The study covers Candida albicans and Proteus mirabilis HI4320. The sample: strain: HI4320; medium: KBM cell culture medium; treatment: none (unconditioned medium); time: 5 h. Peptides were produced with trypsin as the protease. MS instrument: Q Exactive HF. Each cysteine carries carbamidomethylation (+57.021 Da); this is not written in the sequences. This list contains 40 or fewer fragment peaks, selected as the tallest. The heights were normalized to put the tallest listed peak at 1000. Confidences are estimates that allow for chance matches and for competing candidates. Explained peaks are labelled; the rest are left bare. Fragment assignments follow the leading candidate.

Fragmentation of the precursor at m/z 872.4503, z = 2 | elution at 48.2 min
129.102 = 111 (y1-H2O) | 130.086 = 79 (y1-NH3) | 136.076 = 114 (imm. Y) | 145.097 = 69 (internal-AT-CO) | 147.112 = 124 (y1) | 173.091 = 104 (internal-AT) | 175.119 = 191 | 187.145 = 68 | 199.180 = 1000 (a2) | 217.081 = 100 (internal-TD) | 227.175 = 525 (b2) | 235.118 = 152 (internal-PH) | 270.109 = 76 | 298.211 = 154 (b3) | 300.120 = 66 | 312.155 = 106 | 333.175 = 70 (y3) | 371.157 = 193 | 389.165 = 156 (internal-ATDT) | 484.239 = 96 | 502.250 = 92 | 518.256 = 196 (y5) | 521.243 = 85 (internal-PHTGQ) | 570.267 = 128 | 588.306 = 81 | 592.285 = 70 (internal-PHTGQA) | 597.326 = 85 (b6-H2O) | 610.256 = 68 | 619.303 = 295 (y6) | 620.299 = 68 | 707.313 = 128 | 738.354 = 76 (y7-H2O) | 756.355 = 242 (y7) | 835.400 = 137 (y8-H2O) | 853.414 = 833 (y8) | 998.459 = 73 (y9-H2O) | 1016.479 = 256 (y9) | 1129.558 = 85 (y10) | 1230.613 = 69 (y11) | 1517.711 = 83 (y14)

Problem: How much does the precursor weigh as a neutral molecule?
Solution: M = (m/z − 1.00728) × 2 = 1742.886 Da.

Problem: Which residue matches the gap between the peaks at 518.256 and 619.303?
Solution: The gap equals 101.047 and corresponds to threonine (T), which has a residue mass of 101.048.

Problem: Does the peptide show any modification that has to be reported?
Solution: No, nothing to report.

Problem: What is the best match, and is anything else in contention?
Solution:
1. LIATDTIYPHTGQADK	0.99

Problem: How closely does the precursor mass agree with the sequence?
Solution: Taking 872.4492 as the calculated m/z, the error equals +1.2 ppm.

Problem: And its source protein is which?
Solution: Transcription accessory protein (tex, B4EZJ1, Proteus mirabilis), residues 350 to 365.

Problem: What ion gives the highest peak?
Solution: That peak, m/z 199.180, is a2: the first 2 residues (LI), charge 1+, minus CO.

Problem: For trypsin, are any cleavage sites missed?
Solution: It has none.